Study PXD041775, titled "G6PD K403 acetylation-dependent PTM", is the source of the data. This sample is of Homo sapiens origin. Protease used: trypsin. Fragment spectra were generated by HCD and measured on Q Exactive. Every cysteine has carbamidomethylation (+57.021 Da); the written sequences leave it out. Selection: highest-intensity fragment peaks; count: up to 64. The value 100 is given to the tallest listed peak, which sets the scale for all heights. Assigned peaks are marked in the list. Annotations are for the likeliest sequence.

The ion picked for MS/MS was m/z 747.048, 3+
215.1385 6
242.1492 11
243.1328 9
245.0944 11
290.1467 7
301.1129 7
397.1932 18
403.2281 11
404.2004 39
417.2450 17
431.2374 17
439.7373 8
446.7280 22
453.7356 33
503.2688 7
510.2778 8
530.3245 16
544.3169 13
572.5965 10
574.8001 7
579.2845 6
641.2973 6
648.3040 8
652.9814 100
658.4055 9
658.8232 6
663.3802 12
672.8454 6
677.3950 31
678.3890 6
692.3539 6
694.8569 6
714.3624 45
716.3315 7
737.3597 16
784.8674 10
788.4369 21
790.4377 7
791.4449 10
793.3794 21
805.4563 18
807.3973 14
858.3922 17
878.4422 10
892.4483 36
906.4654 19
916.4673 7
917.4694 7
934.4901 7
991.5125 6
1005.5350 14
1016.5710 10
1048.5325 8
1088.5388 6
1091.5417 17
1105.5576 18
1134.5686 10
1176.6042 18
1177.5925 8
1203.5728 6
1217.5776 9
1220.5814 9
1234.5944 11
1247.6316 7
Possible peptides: unknown